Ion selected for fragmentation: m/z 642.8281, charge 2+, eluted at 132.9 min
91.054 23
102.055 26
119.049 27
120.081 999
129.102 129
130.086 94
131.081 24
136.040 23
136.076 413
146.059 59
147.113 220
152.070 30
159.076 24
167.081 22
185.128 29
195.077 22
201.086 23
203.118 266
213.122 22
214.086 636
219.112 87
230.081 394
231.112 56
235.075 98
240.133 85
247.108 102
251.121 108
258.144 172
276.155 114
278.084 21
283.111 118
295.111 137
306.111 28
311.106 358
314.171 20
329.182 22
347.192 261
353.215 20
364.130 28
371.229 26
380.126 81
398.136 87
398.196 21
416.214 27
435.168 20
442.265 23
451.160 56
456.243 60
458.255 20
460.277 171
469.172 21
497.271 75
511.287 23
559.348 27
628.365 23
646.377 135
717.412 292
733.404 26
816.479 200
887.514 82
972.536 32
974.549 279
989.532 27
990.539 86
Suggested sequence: FM[Dioxidation]SAVASVLAEK (0.90)
Modified residues: dioxidation on M2 | Molecular formula: C56H93N13O19S | Precursor mass error: -1.2 ppm | Intensity explained: 57% | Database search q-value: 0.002 | Organism: Taeniopygia guttata | Neutral mass: 1283.642 Da
Peak assignments: 147.113 -> y1, 276.155 -> y2, 347.192 -> y3, 460.277 -> y4, 559.348 -> y5, 646.377 -> y6, 717.412 -> y7, 816.479 -> y8, 887.514 -> y9, 974.549 -> y10, 311.106 -> b2, 398.136 -> b3, 469.172 -> b4, 129.102 -> y1-H2O, 130.086 -> y1-NH3, 258.144 -> y2-H2O, 329.182 -> y3-H2O, 442.265 -> y4-H2O, 628.365 -> y6-H2O, 380.126 -> b3-H2O, 451.160 -> b4-H2O, 283.111 -> a2, 131.081 -> int. SA-CO, 159.076 -> int. SA, 185.128 -> int. LA, 201.086 -> int. AE, 314.171 -> int. LAE, 371.229 -> int. ASVL, 102.055 -> imm(E), 120.081 -> imm(F)

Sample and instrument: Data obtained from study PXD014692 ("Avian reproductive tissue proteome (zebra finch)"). Species: Taeniopygia guttata. Conditions of this sample: run type: fraction series; extract: RIPA buffer protein extract, SDS-PAGE in-gel tryptic digest. Digest: trypsin. Instrument: Q Exactive; fragmentation: HCD.